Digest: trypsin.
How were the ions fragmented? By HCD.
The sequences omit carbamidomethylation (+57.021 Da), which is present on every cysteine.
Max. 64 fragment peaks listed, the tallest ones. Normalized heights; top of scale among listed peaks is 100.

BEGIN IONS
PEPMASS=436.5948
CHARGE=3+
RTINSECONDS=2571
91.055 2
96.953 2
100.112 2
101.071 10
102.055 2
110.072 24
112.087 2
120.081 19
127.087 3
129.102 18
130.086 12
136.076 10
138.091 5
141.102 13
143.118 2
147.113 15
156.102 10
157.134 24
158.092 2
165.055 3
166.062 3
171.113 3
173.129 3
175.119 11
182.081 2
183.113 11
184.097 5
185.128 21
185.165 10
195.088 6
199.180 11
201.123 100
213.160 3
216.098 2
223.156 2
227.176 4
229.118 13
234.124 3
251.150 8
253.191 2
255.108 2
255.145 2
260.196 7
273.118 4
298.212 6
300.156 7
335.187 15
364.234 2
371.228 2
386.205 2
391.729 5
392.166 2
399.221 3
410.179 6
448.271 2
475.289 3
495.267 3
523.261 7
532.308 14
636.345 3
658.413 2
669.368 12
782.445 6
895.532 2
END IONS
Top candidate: DLALILHGSQLK, almost certain
Modifications: none
Calculated mass: 1306.7609 Da
Error: +1.3 ppm
Cleavages seen: 9 of 11
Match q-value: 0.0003
Neutral mass: 1306.763 Da
Stretches of unproven order: D1-L2, S9-Q10
Fragment matches: y1 = 147.113; y2 = 260.196; y4 = 475.289; y5 = 532.308; y6 = 669.368; y6(2+) = 335.187; y7 = 782.445; y7(2+) = 391.729; y8 = 895.532; y8(2+) = 448.271; b2 = 229.118; b3 = 300.156; y1-H2O = 129.102; y1-NH3 = 130.086; y3-NH3 = 371.228; a2 = 201.123; int(LA-CO) = 157.134; int(LA) = 185.128; int(HG) = 195.088; int(LI-CO) = 199.180; int(SQ) = 216.098; int(LH-CO) = 223.156; int(LI) = 227.176; int(LH) = 251.150; int(GSQ-H2O) = 255.108; int(GSQ) = 273.118; int(LAL) = 298.212; int(ILH) = 364.234; int(GSQL) = 386.205; int(HGSQ) = 410.179; imm(Q) = 101.071; imm(H) = 110.072